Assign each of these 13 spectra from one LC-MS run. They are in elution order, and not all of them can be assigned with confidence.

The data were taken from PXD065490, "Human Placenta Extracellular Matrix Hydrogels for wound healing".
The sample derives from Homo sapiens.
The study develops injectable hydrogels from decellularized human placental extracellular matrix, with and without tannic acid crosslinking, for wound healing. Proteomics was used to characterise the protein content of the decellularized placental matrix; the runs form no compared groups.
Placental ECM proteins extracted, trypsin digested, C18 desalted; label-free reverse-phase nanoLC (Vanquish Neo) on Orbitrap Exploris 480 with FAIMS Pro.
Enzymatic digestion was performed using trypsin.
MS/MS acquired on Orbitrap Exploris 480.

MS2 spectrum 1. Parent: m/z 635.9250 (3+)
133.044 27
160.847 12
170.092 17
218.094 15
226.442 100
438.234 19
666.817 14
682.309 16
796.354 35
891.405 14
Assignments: C(cam) immonium 133.044, a(2) 218.094, y(4) 438.234, y(6) 682.309, y(7) 796.354, y(8)-H2O 891.405
First choice: NMC(cam)LNGM(ox)C(cam)INEDGSFK
Confidence: 0.30
Other possibilities: NM(ox)C(cam)LNGMC(cam)INEDGSFK (0.30)
The fragments leave the site open.

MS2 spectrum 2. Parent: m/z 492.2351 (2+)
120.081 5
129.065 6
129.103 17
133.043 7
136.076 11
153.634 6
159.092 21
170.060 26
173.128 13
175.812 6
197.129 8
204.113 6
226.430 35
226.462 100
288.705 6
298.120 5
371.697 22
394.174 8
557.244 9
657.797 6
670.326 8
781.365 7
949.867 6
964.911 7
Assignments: y(1)-H2O 129.103, C(cam) immonium 133.043, Y immonium 136.076, y(3) 394.174, y(4) 557.244, y(5) 670.326, y(6)-NH3 781.365
First choice: QGQIYC(cam)SK
Confidence: 0.90
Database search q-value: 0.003 | Protein match: Prickle-like protein 1 (PRICKLE1, Q96MT3)

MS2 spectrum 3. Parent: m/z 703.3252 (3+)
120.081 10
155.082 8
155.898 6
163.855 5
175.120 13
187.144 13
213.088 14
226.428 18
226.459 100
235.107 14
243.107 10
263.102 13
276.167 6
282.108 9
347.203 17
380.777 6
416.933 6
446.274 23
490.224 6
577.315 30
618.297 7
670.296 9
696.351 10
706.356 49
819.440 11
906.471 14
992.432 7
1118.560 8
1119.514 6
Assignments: F immonium 120.081, y(1) 175.120, internal-DP 213.088, a(2) 235.107, internal-NQ 243.107, b(2) 263.102, y(2) 276.167, y(3) 347.203, y(4) 446.274, b(4) 490.224, y(5) 577.315, b(5) 618.297, y(6) 706.356, y(7) 819.440, y(8) 906.471, y(10) 1118.560
First choice: DFLNQEGADPDSIEMVATR
Confidence: 0.99
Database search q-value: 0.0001 | Protein match: Laminin subunit beta-2 (LAMB2, P55268)

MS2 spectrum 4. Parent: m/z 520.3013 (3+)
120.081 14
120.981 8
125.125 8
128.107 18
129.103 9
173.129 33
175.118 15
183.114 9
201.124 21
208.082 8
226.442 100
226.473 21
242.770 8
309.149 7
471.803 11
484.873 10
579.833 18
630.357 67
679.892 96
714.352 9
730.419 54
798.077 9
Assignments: a(2) 173.129, y(1) 175.118, b(2)-H2O 183.114, b(2) 201.124, y(9)²⁺ 471.803, y(11)²⁺ 579.833, y(12)²⁺ 630.357, y(13)²⁺ 679.892, y(14)²⁺ 730.419
First choice: VTVTSEGGRGTLIIR
Confidence: 0.90
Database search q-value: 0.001 | Protein match: Basement membrane-specific heparan sulfate proteoglycan core protein (HSPG2, P98160)

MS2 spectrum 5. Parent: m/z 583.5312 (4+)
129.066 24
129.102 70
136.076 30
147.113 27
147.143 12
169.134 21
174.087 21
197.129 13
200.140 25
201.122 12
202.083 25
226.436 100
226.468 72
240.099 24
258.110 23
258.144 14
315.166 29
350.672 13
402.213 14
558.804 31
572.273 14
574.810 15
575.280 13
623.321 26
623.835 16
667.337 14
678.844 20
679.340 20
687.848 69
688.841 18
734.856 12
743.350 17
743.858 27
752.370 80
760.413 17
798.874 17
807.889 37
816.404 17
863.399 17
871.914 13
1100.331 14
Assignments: y(1)-H2O 129.102, y(1) 147.113, a(2) 174.087, internal-SL 201.122, b(2) 202.083, internal-QE-H2O 240.099, internal-QE 258.110, y(2)-H2O 258.144, b(3) 315.166, y(9)²⁺ 558.804, b(5) 572.273, y(10)²⁺ 623.321, y(11)-H2O²⁺ 678.844, y(11)-NH3²⁺ 679.340, y(11)²⁺ 687.848, y(12)-H2O²⁺ 743.350, y(12)-NH3²⁺ 743.858, y(12)²⁺ 752.370, y(13)-NH3²⁺ 807.889, y(13)²⁺ 816.404, y(14)-NH3²⁺ 871.914
First choice: NSLQEQQEEEEEARKNLEK
Confidence: 0.99
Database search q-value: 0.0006 | Protein match: Myosin-10 (MYH10, P35580)

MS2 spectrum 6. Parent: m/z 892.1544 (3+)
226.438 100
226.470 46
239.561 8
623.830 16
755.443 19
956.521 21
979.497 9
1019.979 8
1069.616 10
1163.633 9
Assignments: b(12)-H2O²⁺ 623.830, y(7) 755.443, y(9) 956.521, b(9) 979.497, y(10) 1069.616, b(11) 1163.633
First choice: KLDSMGFTVLATVLELNSPGAIELR
Confidence: 0.60

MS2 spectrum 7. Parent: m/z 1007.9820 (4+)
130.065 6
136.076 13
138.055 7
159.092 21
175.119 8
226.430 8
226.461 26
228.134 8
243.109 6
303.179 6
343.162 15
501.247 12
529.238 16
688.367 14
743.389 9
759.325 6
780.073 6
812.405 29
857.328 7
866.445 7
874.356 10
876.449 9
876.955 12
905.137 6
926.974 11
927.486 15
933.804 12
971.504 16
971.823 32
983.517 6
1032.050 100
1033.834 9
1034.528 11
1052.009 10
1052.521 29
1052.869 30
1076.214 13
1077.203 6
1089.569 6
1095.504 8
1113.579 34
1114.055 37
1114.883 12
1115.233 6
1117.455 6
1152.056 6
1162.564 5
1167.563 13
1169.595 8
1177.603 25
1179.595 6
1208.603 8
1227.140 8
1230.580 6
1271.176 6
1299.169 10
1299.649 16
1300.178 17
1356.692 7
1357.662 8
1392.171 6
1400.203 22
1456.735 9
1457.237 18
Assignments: Y immonium 136.076, W immonium 159.092, y(1) 175.119, b(3) 228.134, internal-QN 243.109, b(4) 343.162, a(5) 501.247, b(5) 529.238, y(19)³⁺ 688.367, y(15)²⁺ 812.405, b(8)-NH3 857.328, y(24)³⁺ 866.445, b(8) 874.356, y(16)²⁺ 876.449, y(16)²⁺ 13C 876.955, y(17)²⁺ 926.974, y(9) 927.486, y(26)³⁺ 933.804, y(27)³⁺ 971.504, y(18)²⁺ 983.517, y(19)²⁺ 1032.050, y(29)³⁺ 1052.521, y(30)³⁺ 1076.214, y(20)²⁺ 1113.579, b(10) 1117.455, y(32)³⁺ 1167.563, y(21)²⁺ 1177.603, y(22)²⁺ 1227.140, y(24)²⁺ 1299.169, y(25)²⁺ 1356.692, y(26)²⁺ 1400.203, y(27)²⁺ 1456.735, y(27)²⁺ 13C 1457.237
First choice: GGLDWC(cam)NAGWLSDGSVQYPITKPREPC(cam)GGQNTVPGVR
Confidence: 0.99
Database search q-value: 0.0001 | Protein match: Hyaluronan and proteoglycan link protein 1 (HAPLN1, P10915)

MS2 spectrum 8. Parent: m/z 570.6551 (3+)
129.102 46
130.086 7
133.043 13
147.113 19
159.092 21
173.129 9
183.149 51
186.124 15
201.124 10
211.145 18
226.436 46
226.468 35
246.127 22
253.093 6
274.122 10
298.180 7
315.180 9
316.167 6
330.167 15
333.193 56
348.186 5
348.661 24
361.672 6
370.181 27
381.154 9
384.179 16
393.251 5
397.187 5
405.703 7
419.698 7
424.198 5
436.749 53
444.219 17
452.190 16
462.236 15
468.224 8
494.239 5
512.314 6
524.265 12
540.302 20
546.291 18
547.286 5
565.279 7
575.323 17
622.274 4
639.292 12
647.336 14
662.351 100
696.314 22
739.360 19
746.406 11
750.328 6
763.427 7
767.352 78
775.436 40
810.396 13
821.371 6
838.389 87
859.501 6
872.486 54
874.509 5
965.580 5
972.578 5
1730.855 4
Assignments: y(1)-H2O 129.102, y(1)-NH3 130.086, y(1) 147.113, b(2) 186.124, b(3)-H2O 315.180, b(3)-NH3 316.167, b(3) 333.193, y(4) 348.186, y(6) 546.291, y(7) 647.336, y(8) 746.406, y(9) 859.501, y(10) 972.578
First choice: GKFGGYKLLVTPTSGGK
Confidence: 0.90
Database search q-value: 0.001 | Protein match: Collagen alpha-1(XIV) chain (COL14A1, Q05707)

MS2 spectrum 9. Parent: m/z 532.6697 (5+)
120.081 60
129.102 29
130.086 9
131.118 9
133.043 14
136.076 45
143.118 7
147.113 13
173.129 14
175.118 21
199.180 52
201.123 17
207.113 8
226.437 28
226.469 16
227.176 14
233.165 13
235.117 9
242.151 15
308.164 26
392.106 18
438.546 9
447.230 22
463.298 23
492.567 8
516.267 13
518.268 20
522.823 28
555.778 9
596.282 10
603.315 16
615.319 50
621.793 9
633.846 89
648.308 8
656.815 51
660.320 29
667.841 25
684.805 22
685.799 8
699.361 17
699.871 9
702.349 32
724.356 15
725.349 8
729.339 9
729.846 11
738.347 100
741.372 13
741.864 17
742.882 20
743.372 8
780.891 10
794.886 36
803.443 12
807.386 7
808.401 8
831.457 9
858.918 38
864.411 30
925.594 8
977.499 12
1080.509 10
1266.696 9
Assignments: Y immonium 136.076, y(1) 175.118, y(6)²⁺ 308.164, y(4) 447.230, b(12)³⁺ 492.567, y(5) 518.268, b(9)²⁺ 555.778, y(6) 615.319, b(11)-NH3²⁺ 648.308, b(11)²⁺ 656.815, y(7) 702.349, b(12)-H2O²⁺ 729.339, b(12)-H2O²⁺ 13C 729.846, b(12)²⁺ 738.347, b(13)²⁺ 794.886, b(14)²⁺ 858.918
First choice: ESRPHSRPYMAYLQIQSPAGQSR
Confidence: 0.90
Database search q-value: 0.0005 | Protein match: Cathepsin G (CTSG, P08311)

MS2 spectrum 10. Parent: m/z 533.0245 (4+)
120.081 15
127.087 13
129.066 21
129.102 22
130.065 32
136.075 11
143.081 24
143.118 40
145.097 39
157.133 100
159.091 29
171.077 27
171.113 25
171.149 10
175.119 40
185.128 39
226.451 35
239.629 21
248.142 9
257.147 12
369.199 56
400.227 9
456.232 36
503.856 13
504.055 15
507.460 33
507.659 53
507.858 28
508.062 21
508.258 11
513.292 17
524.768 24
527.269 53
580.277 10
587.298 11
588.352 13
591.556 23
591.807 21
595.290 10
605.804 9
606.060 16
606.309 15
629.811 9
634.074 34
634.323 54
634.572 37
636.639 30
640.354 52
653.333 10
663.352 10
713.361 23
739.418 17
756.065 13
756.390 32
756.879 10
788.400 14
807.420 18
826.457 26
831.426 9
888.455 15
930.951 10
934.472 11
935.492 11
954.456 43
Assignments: Y immonium 136.075, a(2) 143.118, b(2) 171.113, y(1) 175.119, y(3)-H2O 400.227, y(18)⁴⁺ 508.258, y(5) 588.352
First choice: VAVVEYHDGSHAYIGLKDR
Confidence: 0.60
Probable second peptide in the scan: ALAVNPRDPPSWSVLAGHSR (4+), giving b(2) 185.128, y(4) 456.232, y(5) 527.269, y(6) 640.354, y(7) 739.418, y(8) 826.457

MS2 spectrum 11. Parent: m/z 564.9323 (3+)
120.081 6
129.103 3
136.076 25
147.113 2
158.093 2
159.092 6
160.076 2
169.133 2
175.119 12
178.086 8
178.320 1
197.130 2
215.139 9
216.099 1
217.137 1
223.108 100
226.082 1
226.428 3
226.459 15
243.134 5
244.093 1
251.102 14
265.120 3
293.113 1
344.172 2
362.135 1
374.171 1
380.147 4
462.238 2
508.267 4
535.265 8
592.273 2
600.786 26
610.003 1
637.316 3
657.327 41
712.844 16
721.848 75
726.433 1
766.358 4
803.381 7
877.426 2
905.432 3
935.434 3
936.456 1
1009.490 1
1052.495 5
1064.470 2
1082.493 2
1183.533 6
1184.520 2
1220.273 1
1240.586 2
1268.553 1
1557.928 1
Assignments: F immonium 120.081, Y immonium 136.076, y(1)-NH3 158.093, W immonium 159.092, y(1) 175.119, internal-EI-CO 215.139, a(2) 223.108, internal-EI 243.134, b(2) 251.102, internal-YE-CO 265.120, internal-YE 293.113, y(2)-NH3 344.172, b(3)-H2O 362.135, b(3) 380.147, y(3) 508.267, y(7)²⁺ 535.265, y(8)-NH3²⁺ 592.273, y(8)²⁺ 600.786, y(4) 637.316, y(9)²⁺ 657.327, y(10)-H2O²⁺ 712.844, y(10)²⁺ 721.848, y(5) 766.358, y(11)²⁺ 803.381, y(6)-NH3 905.432, y(7)-NH3 1052.495, y(8)-NH3 1183.533
First choice: SYEIMFREEFWR
Confidence: 0.99
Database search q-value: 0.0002 | Protein match: Basement membrane-specific heparan sulfate proteoglycan core protein (HSPG2, P98160)

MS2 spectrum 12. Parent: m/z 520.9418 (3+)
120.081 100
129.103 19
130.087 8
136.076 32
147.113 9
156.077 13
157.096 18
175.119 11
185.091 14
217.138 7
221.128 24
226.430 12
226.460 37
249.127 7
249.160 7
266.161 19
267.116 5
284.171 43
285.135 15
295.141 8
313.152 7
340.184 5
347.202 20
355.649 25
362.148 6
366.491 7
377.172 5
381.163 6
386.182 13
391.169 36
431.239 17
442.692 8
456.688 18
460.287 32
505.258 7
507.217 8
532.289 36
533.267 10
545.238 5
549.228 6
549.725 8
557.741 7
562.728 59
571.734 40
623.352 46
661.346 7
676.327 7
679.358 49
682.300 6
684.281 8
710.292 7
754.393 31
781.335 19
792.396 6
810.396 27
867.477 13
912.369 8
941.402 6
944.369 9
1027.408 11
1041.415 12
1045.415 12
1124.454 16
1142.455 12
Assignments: F immonium 120.081, Y immonium 136.076, y(1) 175.119, a(2) 221.128, b(2) 249.127, y(3) 347.202, y(4) 460.287, y(5) 623.352, b(7)-H2O 676.327, y(6) 754.393, y(7) 867.477
First choice: TFSSSALLMYLATR
Confidence: 0.99
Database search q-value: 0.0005 | Protein match: Laminin subunit alpha-2 (LAMA2, P24043)
Probable second peptide in the scan: PSQMEHAMETMMFTFHK (4+), giving y(1) 147.113, b(2) 185.091, y(2) 284.171, b(3) 313.152, y(3) 431.239, y(4) 532.289, y(5) 679.358, b(6) 710.292, b(7) 781.335, y(6) 810.396, b(8) 912.369, b(9) 1041.415, b(10) 1142.455

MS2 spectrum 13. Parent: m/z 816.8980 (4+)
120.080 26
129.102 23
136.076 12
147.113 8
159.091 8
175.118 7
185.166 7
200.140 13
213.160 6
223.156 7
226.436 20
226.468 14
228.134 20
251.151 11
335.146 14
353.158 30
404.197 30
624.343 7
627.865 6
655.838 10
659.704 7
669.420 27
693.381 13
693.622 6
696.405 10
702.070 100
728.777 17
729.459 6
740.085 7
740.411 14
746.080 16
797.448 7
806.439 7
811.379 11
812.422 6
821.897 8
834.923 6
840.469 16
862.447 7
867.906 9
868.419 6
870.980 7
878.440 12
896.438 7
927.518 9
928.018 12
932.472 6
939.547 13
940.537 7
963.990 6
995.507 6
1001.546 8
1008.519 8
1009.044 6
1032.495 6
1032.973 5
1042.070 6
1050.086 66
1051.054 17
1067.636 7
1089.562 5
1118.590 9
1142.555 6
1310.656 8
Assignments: y(1)-H2O 129.102, Y immonium 136.076, y(1) 147.113, a(2) 200.140, b(2) 228.134, y(3) 404.197, b(7) 797.448, y(15)²⁺ 867.906, b(9) 1089.562
First choice: LNLLDLDYELAEQLDNIAEKAC(cam)C(cam)GVPC(cam)K
Confidence: 0.60